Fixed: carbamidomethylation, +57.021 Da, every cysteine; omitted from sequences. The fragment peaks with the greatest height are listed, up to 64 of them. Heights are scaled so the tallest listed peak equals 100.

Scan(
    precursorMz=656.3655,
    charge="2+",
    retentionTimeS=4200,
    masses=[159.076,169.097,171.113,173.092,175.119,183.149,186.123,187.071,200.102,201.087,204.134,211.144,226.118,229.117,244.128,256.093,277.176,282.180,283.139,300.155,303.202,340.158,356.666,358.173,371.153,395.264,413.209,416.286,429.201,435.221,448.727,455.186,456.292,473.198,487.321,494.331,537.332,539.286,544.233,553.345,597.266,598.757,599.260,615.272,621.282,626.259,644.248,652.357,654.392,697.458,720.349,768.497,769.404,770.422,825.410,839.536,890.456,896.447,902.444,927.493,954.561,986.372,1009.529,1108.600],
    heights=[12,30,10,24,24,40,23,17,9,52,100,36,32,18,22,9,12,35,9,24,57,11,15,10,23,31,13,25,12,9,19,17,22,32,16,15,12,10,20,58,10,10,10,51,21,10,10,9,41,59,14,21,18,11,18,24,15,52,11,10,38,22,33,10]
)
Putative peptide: GGDKDAAPLALVGK (prob. 99%)
PTMs: none; Calculated mass: 1310.7194 Da; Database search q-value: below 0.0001; Protein's organism: Ruegeria pomeroyi; Order not shown by the fragments: G1-K4, G13-K14
Peak identities:
204.134  y2
697.458  y7
303.202  y3
896.447  b10
615.272  b7
183.149  internal PL-CO
954.561  y10
211.144  internal PL
282.180  internal APL
1009.529  b11
473.198  b5
395.264  internal PLAL
169.097  internal AP
416.286  y4
839.536  y9
186.123  y2-H2O
244.128  internal DK
768.497  y8
544.233  b6
448.727  b10++
825.410  b9
187.071  internal DA
455.186  b5-H2O
487.321  y5
356.666  b8++
494.331  internal PLALV
413.209  b9++
159.076  internal DA-CO
340.158  b4-H2O
1108.600  b12
358.173  b4
597.266  b7-H2O

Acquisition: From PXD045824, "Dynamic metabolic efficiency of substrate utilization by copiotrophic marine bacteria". Organisms in this study: Alteromonas macleodii and Ruegeria pomeroyi DSS-3. Recorded for this sample: strain: DSS-3; material: cells; medium: acetate. Protease used: trypsin. For these measurements the instrument was Orbitrap Fusion.